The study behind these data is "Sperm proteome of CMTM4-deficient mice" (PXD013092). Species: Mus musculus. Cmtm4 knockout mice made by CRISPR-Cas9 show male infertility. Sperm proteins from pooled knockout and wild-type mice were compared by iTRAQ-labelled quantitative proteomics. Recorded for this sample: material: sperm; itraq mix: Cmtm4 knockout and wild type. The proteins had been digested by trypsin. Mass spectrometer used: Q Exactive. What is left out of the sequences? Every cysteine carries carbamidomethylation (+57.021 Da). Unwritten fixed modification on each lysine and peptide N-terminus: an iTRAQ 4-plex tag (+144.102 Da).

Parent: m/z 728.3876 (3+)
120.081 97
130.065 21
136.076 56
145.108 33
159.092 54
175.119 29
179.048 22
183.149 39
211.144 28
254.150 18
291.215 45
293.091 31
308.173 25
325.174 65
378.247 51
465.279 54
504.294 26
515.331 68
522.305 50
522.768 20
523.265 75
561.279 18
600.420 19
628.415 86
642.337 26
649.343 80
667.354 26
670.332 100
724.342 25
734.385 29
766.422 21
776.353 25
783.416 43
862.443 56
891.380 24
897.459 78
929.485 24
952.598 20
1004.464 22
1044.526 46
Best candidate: YSQFINFPIYVW(+15.99)SSK
Match probability: 0.90
Modified residues: oxidation on W12; Error: +3.1 ppm; Intensity explained: 64%; Cleavages seen: 12 of 14; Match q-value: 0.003; Protein: Endoplasmin (Hsp90b1, P08113); Position in protein: 271-285; Neutral mass: 2182.141 Da; Residues whose order the peaks leave open: S2-Q3, P8-I9
Fragment assignments: 120.081: imm(F), 136.076: imm(Y), 145.108: intact tag, 159.092: imm(W), 183.149: internal PI-CO, 211.144: internal PI, 291.215: y1, 308.173: b1, 325.174: y4-H2O^2+, 378.247: y2, 465.279: y3, 523.265: b3, 642.337: a4, 649.343: y4-H2O, 667.354: y4, 670.332: b4, 766.422: y5, 783.416: b5, 897.459: b6, 929.485: y6, 1044.526: b7